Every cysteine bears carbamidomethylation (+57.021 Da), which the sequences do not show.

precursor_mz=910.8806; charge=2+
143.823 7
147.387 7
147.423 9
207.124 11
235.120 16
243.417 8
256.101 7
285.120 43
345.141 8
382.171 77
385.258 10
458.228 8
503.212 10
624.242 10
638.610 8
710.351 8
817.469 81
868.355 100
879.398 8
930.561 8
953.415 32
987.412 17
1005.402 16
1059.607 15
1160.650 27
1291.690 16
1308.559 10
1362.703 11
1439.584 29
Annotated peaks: 207.124 (HP-CO internal) | 235.120 (HP internal) | 285.120 (y2) | 382.171 (y3) | 503.212 (y8++) | 624.242 (y5-H2O) | 868.355 (y7) | 953.415 (b8) | 987.412 (y8-H2O) | 1005.402 (y8) | 1308.559 (b11) | 1439.584 (b12)
Shortlist:
- AENDSWLHPEEMPHE (prob. 90%)
Mods: none; Formula: C78H109N21O28S; Explained intensity: 60%; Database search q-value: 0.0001; Observed mass: 1819.747 Da; Residues the ladder does not order: A1-L7, P9-E11, H14-E15

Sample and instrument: Species listed for the study: Spodoptera frugiperda and Trichoplusia ni. Experimental condition: strain: High Five; material: cells; extract: tryptic peptides, high pH reversed-phase prefractionated; method: MaxQuant Andromeda peak list, HCD FTMS. Digestion: trypsin. Fragment m/z values are singly charged equivalents where a charge could be assigned, and as recorded otherwise.